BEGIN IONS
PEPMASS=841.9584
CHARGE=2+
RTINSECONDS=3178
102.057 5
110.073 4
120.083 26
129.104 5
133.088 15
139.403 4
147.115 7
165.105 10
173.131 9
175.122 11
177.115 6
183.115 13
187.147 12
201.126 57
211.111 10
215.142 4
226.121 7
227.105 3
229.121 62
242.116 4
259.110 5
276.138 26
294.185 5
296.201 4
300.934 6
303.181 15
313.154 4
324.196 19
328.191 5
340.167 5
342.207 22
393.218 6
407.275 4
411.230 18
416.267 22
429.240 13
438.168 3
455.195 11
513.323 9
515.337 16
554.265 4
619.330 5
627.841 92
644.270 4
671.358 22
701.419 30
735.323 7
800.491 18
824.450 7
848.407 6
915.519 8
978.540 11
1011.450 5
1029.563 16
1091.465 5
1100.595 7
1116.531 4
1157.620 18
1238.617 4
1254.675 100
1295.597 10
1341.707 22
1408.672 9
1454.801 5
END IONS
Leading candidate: EVLSPGANDVWVIQR 0.99
Elemental formula: C75H119N21O23
Monoisotopic mass: 1681.8788 Da
Error: +13.9 ppm
From protein: Ribosome maturation factor RimM (rimM, A0AAW9K891)
Species: Carnobacterium maltaromaticum
What each peak is:
y11: 1254.675
y11^2: 627.841
b2: 229.121
a2: 201.126
y5: 701.419
y3: 416.267
b3: 342.207
y12: 1341.707
y12^2: 671.358
b3-H2O: 324.196
y10: 1157.620
y6: 800.491
b4-H2O: 411.230
y8: 1029.563
y4: 515.337
y2: 303.181
b4: 429.240
y1: 175.122
internal PGAND: 455.195
b2-H2O: 211.111
y7: 915.519
internal PGA: 226.121
y9: 1100.595
internal PGAN: 340.167
y13: 1454.801
a1: 102.057
y11-NH3^2: 619.330
internal PGANDV: 554.265
internal SPG: 242.116
internal SPGA: 313.154
Apparently also in the isolation window: FQLGFNELSEDEQK [z=2] - y1 147.115, b2 276.138, y6 735.323, y7 848.407, y11 1295.597, y12 1408.672

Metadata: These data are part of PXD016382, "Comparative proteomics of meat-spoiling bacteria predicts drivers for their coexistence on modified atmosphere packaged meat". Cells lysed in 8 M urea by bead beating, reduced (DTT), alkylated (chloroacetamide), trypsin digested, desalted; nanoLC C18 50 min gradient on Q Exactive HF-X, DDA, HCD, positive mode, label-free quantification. The sample: material: bacterial cells; medium: meat simulation medium; time: exponential growth phase. Peptides were generated by digestion with trypsin. Measured on Q Exactive HF-X (HCD).